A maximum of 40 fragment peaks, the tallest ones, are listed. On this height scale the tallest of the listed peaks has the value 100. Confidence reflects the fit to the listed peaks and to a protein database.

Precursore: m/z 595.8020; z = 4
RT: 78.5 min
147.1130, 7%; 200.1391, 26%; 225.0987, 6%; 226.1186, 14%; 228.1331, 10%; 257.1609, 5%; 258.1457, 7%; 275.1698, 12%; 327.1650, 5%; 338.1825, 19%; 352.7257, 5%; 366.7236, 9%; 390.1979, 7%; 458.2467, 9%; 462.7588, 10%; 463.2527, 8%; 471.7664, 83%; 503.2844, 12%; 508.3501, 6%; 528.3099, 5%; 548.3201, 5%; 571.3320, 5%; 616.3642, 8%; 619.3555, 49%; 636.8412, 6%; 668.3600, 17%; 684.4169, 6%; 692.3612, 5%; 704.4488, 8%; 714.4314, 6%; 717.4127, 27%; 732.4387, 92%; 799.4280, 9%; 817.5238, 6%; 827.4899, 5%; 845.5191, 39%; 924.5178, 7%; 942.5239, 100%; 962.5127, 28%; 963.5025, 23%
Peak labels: y1 = 147.1130, y3 = 390.1979, y4 = 503.2844, y11^2 = 636.8412, b2 = 228.1331, y12-NH3^2 = 692.3612, a2 = 200.1391
Assignment: LNHVGDWGTQFGMLIAHLQDK
Confidence in the match: probable, 85%
Runners-up: other, outside chance, 15%
Mods: none; Elemental formula: C107H162N30O30S; Theoretical neutral mass: 2379.1794 Da; Error: -0.2 ppm; Intensity explained: 10%; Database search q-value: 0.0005; From protein: Arginine--tRNA ligase, cytoplasmic (RARS1, P54136); Taxon: Homo sapiens

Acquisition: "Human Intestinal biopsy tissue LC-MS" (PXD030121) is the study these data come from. Taxon: Homo sapiens. Sample conditions: material: colon biopsy tissue; clinical group: severe ulcerative colitis; treatment: none (no infliximab history). The enzyme used for digestion was trypsin. How were the spectra acquired? On Orbitrap Exploris 480, using HCD.